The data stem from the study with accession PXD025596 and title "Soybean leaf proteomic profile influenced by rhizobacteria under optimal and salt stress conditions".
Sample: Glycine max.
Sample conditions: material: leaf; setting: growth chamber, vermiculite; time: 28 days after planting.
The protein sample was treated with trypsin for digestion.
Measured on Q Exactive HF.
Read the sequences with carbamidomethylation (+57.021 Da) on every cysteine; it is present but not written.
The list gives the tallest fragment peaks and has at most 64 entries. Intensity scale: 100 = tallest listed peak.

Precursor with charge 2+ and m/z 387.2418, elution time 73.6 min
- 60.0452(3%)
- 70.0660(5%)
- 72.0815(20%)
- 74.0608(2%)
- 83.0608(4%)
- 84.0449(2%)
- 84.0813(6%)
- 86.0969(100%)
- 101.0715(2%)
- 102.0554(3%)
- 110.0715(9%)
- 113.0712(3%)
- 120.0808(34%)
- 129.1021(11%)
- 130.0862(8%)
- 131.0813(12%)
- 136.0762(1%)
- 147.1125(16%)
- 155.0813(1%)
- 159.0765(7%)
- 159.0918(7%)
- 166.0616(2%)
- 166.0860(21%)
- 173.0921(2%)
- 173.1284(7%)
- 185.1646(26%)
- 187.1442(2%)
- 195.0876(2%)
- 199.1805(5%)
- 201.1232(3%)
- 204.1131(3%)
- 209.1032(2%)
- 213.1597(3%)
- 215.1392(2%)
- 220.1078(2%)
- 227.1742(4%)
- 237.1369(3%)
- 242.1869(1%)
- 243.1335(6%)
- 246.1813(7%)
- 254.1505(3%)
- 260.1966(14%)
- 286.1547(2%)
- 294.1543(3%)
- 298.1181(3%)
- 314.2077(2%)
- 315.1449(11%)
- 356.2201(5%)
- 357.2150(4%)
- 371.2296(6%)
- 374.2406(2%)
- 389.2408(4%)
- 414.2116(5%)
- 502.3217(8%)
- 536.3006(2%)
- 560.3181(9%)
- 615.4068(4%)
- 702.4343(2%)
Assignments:
60.0452: imm(S)
84.0449: imm(E-H2O)
84.0813: imm(K-NH3)
86.0969: imm(L/I)
102.0554: imm(E)
129.1021: y1-H2O
130.0862: y1-NH3
131.0813: a2
147.1125: y1
159.0765: b2
173.1284: internal SL-CO
199.1805: internal LI-CO
201.1232: internal SL
215.1392: internal IE-CO
227.1742: internal LI
242.1869: y2-H2O
243.1335: internal IE
254.1505: b3-H2O
260.1966: y2
314.2077: internal SLI
356.2201: internal LIE
371.2296: y3-H2O
389.2408: y3
502.3217: y4
615.4068: y5
702.4343: y6
First choice: ASLIELK
Reliability: 0.98
Runners-up: none found
Formula: C35H64N8O11; Precursor mass error: -0.5 ppm; Explained intensity: 55%; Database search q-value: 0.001; Neutral mass: 772.469 Da